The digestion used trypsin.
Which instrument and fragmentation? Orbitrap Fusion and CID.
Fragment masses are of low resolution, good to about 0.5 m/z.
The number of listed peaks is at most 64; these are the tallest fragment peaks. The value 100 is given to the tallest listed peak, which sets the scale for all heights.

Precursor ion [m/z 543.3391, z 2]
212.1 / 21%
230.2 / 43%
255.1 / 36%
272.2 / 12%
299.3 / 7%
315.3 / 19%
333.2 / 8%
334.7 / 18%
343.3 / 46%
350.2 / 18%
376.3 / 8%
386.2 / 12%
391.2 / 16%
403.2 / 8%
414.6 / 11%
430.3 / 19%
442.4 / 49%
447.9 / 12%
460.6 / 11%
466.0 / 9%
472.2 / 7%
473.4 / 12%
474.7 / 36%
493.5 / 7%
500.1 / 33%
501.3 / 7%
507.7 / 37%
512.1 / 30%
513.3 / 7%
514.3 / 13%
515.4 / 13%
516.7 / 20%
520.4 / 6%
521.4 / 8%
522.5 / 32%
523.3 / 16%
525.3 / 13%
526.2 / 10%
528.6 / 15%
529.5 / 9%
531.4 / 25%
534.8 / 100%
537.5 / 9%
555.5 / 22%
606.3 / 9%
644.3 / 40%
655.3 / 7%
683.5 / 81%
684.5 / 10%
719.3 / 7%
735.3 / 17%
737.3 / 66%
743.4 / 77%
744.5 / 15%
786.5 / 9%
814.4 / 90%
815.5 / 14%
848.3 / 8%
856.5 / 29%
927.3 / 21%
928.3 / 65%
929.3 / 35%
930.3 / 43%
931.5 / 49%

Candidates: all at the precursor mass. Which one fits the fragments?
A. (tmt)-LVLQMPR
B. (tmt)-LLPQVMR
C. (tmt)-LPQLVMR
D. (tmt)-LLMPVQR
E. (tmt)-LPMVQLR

Candidate A: (tmt)-LVLQMPR. Per candidate, the matched b and y ions number 10 for A, 3 for B, 2 for C, 4 for D and 3 for E.

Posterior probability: 99%
Annotation:
b_5: 814.4
b_4: 683.5
y_6: 743.4
b_2: 442.4
b_1: 343.3
y_5: 644.3
y_4: 531.4
b_3: 555.5
a_1: 315.3
y_6 13C: 744.5
b_5 13C: 815.5
y_4-NH3: 514.3
y_2: 272.2
y_3-NH3: 386.2
b_4 13C: 684.5
b_3-H2O: 537.5
y_3: 403.2